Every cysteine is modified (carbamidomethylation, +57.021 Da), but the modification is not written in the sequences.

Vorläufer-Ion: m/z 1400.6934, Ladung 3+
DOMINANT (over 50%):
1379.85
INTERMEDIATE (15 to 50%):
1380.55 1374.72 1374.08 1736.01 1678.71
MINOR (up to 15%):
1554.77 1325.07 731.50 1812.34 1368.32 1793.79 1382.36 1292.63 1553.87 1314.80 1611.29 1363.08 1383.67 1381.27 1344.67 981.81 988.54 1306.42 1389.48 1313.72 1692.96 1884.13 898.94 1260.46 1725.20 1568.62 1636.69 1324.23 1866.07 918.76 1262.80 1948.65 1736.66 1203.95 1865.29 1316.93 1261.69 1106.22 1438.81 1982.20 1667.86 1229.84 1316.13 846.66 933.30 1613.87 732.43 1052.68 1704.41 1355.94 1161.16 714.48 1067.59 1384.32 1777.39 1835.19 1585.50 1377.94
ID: VTNSITHNISQNEDKISQVVQWSNVAM(+15.99)EIADKWQNR isolated at M+1
Estimated probability: 40%
Alternative assignments: VTNSITHNISQNEDKISQVVQWSN(+0.98)VAM(+15.99)EIADKWQNR 25%; VTNSITHNISQNEDKISQVVQWSNVAM(+15.99)EIADKWQN(+0.98)R 10%; VTNSITHNISQNEDKISQVVQWSNVAM(+15.99)EIADKWQ(+0.98)NR 5%; something else 20%
Fragment matches, assuming the first: 731.50: y5, 1292.63: b12-17, 1553.87: b14, 1381.27: y23^2, 1438.81: b13, 846.66: y6, 732.43: y5 13C, 714.48: y5-17, 1067.59: b10, 1585.50: b28^2

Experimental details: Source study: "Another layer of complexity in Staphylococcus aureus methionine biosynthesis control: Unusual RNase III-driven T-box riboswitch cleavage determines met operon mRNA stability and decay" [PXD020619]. Sample source (organism): Staphylococcus aureus subsp. aureus str. Newman. Recorded for this sample: strain: Newman; material: cells; medium: chemically defined medium without methionine; treatment: methionine addition after methionine deprivation; dose: 10 mM methionine; time: 60 min after methionine addition; method: Orbitrap Elite, label-free. The digest was prepared with trypsin. Fragmented by CID. Low-resolution MS/MS; allow 0.5 m/z on fragment masses.